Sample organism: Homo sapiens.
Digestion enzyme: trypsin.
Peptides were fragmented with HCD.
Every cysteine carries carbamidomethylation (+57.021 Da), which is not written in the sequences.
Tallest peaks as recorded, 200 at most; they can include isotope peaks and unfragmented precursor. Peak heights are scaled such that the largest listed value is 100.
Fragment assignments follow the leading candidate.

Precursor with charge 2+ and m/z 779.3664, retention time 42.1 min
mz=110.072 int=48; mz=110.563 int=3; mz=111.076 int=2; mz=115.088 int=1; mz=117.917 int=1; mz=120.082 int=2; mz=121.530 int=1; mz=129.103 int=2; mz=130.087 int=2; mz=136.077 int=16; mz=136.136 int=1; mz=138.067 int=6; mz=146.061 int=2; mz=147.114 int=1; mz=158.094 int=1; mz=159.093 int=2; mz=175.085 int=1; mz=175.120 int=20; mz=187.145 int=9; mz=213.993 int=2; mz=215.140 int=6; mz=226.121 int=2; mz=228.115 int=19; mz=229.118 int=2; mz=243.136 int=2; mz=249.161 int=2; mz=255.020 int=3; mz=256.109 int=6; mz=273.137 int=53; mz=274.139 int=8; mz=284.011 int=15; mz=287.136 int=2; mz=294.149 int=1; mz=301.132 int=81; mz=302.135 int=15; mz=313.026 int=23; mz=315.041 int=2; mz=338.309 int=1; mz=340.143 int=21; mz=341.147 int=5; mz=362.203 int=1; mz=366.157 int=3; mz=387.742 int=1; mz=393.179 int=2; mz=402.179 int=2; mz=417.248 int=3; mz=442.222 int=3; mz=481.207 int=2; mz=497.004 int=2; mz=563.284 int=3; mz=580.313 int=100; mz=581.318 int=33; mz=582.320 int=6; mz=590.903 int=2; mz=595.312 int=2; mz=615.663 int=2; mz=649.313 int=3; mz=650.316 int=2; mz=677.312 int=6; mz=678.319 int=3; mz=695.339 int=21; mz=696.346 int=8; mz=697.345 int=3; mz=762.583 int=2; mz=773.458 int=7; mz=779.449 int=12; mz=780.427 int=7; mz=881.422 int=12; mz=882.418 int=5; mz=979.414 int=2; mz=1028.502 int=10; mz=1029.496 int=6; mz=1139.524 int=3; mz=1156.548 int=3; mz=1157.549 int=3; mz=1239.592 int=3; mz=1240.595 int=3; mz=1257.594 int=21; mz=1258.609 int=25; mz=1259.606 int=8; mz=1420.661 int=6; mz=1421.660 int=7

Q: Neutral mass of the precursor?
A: By the relation M = (m/z − 1.00728) × 2, M is 1556.718 Da.

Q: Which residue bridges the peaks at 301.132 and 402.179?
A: A difference of 101.047 is observed; it matches threonine (T), residue mass 101.048.

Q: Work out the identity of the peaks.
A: 175.120 (y1 +R), 417.248 (y3 +LE), 580.313 (y4 +Y), 695.339 (y5 +N[Deamidated]), 881.422 (y6 +W), 1156.548 (y8 +QF), 1257.594 (y9 +T), 1420.661 (y10 +Y), 301.132 (b2 +HY), 402.179 (b3 +T), 677.312 (b5 +QF), 158.094 (y1-NH3), 287.136 (y2-NH3), 563.284 (y4-NH3), 1139.524 (y8-NH3), 1239.592 (y9-H2O), 273.137 (a2), 649.313 (a5), 215.140 (int LE-CO), 243.136 (int LE), 393.179 (int YTQ), 110.072 (imm(H)), 120.082 (imm(F)), 136.077 (imm(Y)), 159.093 (imm(W)), 111.076 (imm(H) 13C), 274.139 (a2 13C), 302.135 (b2 13C), 581.318 (y4 13C), 582.320 (y4 13C2), 650.316 (a5 13C), 678.319 (b5 13C), 696.346 (y5 13C), 697.345 (y5 13C2), 882.418 (y6 13C), 1157.549 (y8 13C), 1240.595 (y9-H2O 13C), 1258.609 (y9 13C), 1259.606 (y9 13C2), 1421.660 (y10 13C)

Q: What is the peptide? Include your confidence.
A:
* HYTQFWN[Deamidated]YLER | almost certain

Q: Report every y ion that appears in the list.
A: y1, y3, y4, y5, y6, y8, y9 and y10.

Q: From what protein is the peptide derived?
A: Tumor necrosis factor receptor superfamily member 6B (TNFRSF6B, O95407), residues 77 to 87.